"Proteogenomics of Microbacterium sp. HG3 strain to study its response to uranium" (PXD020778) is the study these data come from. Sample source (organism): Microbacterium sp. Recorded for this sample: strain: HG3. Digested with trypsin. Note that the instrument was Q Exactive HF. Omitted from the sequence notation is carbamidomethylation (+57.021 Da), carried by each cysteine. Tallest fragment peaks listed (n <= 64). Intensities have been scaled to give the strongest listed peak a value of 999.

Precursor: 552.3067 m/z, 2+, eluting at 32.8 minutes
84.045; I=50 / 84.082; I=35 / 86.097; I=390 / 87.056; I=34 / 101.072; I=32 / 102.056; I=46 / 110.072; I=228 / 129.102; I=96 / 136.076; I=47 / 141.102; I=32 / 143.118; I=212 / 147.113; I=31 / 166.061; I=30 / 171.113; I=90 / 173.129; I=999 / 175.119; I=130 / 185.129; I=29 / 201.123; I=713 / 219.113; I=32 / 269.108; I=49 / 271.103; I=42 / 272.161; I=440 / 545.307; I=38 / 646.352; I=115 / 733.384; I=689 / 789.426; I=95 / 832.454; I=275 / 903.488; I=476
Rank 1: SLAVSTEQLR
Certainty: near certain
PTMs: none; Formula: C46H82N14O17; Theoretical neutral mass: 1102.5982 Da; Precursor error: +0.6 ppm; Intensity explained: 86%; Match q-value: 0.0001; Precursor neutral mass: 1102.599 Da
Assigned peaks: y1 (175.119) | y4 (545.307) | y5 (646.352) | y6 (733.384) | y7 (832.454) | y8 (903.488) | b2 (201.123) | b3 (272.161) | a2 (173.129) | int(AV-CO) (143.118) | int(AV) (171.113) | int(LA) (185.129) | imm(E-H2O) (84.045) | imm(L/I) (86.097) | imm(Q) (101.072) | imm(E) (102.056)